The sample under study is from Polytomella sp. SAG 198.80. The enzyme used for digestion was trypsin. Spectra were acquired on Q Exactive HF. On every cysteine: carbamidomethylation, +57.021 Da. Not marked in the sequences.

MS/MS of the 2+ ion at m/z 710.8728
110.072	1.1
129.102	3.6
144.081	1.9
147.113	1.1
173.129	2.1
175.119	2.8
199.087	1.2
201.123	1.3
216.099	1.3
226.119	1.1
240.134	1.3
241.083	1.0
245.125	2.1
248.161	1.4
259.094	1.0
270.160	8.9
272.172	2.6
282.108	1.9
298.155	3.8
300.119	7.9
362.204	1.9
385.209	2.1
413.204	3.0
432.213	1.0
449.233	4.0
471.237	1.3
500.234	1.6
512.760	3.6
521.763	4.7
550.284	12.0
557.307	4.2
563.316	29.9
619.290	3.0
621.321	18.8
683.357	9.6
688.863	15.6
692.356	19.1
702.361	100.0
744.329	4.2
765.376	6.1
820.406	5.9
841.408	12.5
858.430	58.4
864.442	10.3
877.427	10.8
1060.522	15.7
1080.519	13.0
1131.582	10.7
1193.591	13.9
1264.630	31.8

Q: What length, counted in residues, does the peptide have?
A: Residue count: 13.

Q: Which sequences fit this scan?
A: RALSEVSDTTVSR (very strong, 99%)

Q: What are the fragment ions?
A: 173.129 = int. LS-CO; 175.119 = y1; 201.123 = int. LS; 245.125 = y2-NH3; 471.237 = b9-H2O^2; 521.763 = b10-H2O^2; 557.307 = b5; 563.316 = y5; 702.361 = p-NH3^2; 765.376 = y7; 841.408 = b8-NH3; 858.430 = b8; 864.442 = y8; 1060.522 = b10; 1080.519 = y10; 1193.591 = y11; 1264.630 = y12